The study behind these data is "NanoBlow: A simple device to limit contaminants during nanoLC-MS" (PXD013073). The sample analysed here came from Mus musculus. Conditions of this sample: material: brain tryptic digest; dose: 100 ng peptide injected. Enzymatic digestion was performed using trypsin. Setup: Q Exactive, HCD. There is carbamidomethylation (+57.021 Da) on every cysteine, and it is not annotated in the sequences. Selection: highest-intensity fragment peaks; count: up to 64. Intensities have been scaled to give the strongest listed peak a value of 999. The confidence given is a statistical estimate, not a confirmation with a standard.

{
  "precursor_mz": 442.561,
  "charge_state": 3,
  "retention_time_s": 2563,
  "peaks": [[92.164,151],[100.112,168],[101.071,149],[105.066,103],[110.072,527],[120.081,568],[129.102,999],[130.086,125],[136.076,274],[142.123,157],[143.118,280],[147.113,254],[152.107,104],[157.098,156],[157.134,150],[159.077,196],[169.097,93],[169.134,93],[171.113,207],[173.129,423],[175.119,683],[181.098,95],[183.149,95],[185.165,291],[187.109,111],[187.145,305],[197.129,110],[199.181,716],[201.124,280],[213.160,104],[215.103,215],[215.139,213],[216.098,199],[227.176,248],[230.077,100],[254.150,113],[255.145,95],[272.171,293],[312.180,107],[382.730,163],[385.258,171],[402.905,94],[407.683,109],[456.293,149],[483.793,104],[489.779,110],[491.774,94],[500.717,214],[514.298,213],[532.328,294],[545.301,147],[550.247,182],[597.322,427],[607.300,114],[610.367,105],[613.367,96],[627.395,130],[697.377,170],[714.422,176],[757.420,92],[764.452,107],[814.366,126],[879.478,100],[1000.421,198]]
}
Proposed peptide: LLVDADNCLHR
ID confidence: near certain, 99%
Next best: n/a
Formula: C55H92N18O18S
Matched intensity: 23%
Backbone bonds with an ion: 5 of 10
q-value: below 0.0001
Observed mass: 1324.661 Da
Labelled peaks: {"y1": 175.119, "y2": 312.180, "y6": 814.366, "y6^2+": 407.683, "y8": 1000.421, "y8^2+": 500.717, "y9^2+": 550.247, "b2": 227.176, "a2": 199.181, "imm(H)": 110.072}